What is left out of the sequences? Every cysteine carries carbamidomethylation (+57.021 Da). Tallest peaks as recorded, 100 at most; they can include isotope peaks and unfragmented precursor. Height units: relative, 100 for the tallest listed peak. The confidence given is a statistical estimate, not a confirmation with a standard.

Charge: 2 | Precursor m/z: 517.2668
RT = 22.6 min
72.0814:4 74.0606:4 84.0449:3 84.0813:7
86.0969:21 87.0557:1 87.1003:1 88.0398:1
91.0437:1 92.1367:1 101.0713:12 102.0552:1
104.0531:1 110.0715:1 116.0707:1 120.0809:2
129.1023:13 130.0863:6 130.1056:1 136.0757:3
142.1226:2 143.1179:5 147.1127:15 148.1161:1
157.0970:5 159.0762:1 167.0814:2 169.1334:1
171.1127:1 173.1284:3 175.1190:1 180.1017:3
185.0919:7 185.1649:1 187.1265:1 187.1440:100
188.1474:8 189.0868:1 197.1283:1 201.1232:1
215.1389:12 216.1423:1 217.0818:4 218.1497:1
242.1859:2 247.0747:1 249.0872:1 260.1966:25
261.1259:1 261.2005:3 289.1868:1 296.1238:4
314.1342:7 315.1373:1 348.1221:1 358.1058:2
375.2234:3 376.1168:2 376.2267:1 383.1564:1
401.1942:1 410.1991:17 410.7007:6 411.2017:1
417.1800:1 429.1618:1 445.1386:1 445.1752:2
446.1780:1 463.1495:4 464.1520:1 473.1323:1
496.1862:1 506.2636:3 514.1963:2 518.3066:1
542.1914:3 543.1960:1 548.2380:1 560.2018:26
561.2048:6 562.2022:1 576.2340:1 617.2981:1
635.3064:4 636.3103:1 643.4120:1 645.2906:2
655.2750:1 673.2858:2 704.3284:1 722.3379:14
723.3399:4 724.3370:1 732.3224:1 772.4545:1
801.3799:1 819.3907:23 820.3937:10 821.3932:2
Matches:
1. TLPSEMDIK	99%
Modified residues: none | Elemental formula: C44H76N10O16S | Theoretical neutral mass: 1032.5161 Da | Mass error: +2.8 ppm | Intensity explained: 85% | Bond coverage: 7 of 8 | Source protein: Large ribosomal subunit protein uL6 (rplF, A0AAQ2UDQ9) | Neutral mass: 1032.519 Da | Order not fixed by the main ion series: T1-L2
Fragment annotation: y1 (147.1127), y2 (260.1966), y3 (375.2234), y4 (506.2636), y5 (635.3064), y6 (722.3379), y7 (819.3907), y7^2 (410.1991), b2 (215.1389), y1-18 (129.1023), y1-17 (130.0863), y2-18 (242.1859), y5-18 (617.2981), y6-18 (704.3284), y7-18 (801.3799), y7-18^2 (401.1942), b2-18 (197.1283), a1 (74.0606), a2 (187.1440), PS-28 internal (157.0970), PS-18 internal (167.0814), PS internal (185.0919), SE-28 internal (189.0868), SE internal (217.0818), MD internal (247.0747), PSE-18 internal (296.1238), PSE internal (314.1342), SEM internal (348.1221), EMD-18 internal (358.1058), EMD internal (376.1168), PSEM internal (445.1752), SEMD internal (463.1495), PSEMD internal (560.2018), PSEMDI internal (673.2858), imm. E-18 (84.0449), imm. K-17 (84.0813), imm. L/I (86.0969), imm. D (88.0398), imm. E (102.0552), imm. M (104.0531), imm. L/I 13C (87.1003), y1-18 13C (130.1056), y1 13C (148.1161), a2 13C (188.1474), b2 13C (216.1423), y2 13C (261.2005), PSE internal 13C (315.1373), y3 13C (376.2267), y7^2 13C (410.7007), y7^2 13C2 (411.2017), PSEM internal 13C (446.1780), SEMD internal 13C (464.1520), PSEMD internal 13C (561.2048), y5 13C (636.3103), y6 13C (723.3399), y6 13C2 (724.3370), y7 13C (820.3937), y7 13C2 (821.3932)

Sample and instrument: In terms of species, the sample is from Roseburia intestinalis L1-82. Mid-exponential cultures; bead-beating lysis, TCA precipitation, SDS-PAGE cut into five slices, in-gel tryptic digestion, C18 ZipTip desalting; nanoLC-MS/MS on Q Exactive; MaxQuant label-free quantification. Conditions of this sample: strain: L1-82; genome: PRJNA30005; medium: YCFA with 0.5% acetylated galactoglucomannan; time: mid-exponential phase. Proteins were subjected to digestion with trypsin. Mass spectrometer Q Exactive, fragmentation HCD.